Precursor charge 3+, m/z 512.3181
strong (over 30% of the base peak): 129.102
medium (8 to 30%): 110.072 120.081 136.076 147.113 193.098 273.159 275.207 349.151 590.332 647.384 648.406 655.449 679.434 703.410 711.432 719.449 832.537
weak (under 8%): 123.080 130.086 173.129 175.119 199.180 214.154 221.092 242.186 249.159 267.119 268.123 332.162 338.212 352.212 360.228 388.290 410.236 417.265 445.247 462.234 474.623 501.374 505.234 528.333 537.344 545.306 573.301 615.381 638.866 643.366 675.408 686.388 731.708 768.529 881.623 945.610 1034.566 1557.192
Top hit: IKGYQLLAM[+15.9949]LLKK - 0.99
Mods: oxidation on M9
Elemental formula: C72H127N17O17S
Theoretical neutral mass: 1533.9317 Da
Mass error: +0.5 ppm
Explained intensity: 83%
Bond coverage: 11 of 12
Protein's organism: Mus musculus
Labelled peaks: y1-H2O at 129.10 | y1-NH3 at 130.09 | imm(Y) at 136.08 | y1 at 147.11 | internal-GY-CO at 193.10 | internal-GY at 221.09 | b2 at 242.19 | y2 at 275.21 | internal-LAM[+15.9949] at 332.16 | internal-GYQ at 349.15 | b6++ at 352.21 | y6++ at 360.23 | y3 at 388.29 | b4-NH3 at 445.25 | internal-GYQL at 462.23 | y12+++ at 474.62 | y4 at 501.37 | y9++ at 537.34 | b5-NH3 at 573.30 | b5 at 590.33 | y11-CH4SO++ at 615.38 | y11-NH3++ at 638.87 | y11++ at 647.38 | y5 at 648.41 | y6-CH4SO at 655.45 | y12-CH4SO++ at 679.43 | b6-NH3 at 686.39 | b6 at 703.41 | y12++ at 711.43 | y6 at 719.45 | y7-CH4SO at 768.53 | y7 at 832.54 | y8-CH4SO at 881.62 | y8 at 945.61 | b9 at 1034.57

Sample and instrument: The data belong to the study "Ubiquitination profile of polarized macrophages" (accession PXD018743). The sample was taken from Mus musculus. Digested with trypsin. The measurements used Q Exactive as the mass spectrometer and HCD for fragmentation.